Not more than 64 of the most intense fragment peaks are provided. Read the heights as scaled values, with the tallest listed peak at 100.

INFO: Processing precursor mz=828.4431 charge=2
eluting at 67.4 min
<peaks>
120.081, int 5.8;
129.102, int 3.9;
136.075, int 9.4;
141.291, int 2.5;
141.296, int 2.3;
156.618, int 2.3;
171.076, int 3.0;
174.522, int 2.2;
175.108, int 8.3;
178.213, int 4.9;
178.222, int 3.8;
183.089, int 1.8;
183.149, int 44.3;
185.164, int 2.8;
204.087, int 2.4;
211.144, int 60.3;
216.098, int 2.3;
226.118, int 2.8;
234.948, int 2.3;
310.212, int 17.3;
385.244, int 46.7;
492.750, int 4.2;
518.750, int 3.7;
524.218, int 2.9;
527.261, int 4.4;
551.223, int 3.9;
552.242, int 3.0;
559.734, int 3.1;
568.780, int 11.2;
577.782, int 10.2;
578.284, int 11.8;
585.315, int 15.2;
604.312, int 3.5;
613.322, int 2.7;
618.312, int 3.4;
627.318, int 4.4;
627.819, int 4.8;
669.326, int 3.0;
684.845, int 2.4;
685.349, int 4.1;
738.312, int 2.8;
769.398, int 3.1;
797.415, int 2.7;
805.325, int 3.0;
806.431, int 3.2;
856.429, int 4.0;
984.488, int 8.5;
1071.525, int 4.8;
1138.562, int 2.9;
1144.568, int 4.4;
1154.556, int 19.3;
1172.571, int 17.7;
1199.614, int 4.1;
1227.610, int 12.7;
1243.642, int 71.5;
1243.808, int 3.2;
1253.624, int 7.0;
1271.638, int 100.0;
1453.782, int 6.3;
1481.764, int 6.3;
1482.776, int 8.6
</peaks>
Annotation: 175.108 y2 +VG, 385.244 y4 +PI, 585.315 b4, 769.398 b6 +PS, 856.429 b7 +S, 984.488 b8 +Q, 492.750 b8^2, 1071.525 b9 +S, 1172.571 b10 +T, 1271.638 b11 +V, 684.845 b12^2 +P, 1481.764 b13 +I, 527.261 b9-18^2, 1154.556 b10-18, 577.782 b10-18^2, 1253.624 b11-18, 627.318 b11-18^2, 1144.568 a10, 1243.642 a11, 1453.782 a13, 183.149 internal PI-28, 211.144 internal PI, 216.098 internal SQ, 310.212 internal VPI, 578.284 b10-18^2 M+1, 627.819 b11-18^2 M+1, 1482.776 b13 M+1
Sequence: LRWEPSSQSTVPIVG 0.99
Modified residues: none | Elemental formula: C74H118N20O23 | Calculated monoisotopic mass: 1654.8679 Da | Precursor error: +2.3 ppm | Bonds covered: 9 of 14 | Protein match: HLA class I histocompatibility antigen, B alpha chain (HLA-B, P01889) | Observed mass: 1654.872 Da

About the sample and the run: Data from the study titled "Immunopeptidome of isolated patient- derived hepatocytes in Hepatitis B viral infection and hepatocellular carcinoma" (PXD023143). Sample origin: Homo sapiens. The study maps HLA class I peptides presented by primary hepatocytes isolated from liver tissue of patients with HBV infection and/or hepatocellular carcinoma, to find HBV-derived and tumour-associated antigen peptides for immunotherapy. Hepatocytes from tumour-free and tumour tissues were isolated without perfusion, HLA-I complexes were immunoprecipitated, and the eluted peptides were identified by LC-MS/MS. Sample conditions: extract: HLA-I bound peptides (immunoprecipitation). No enzymatic digestion preceded the measurement of these peptides. Measured on Orbitrap Fusion Lumos (HCD).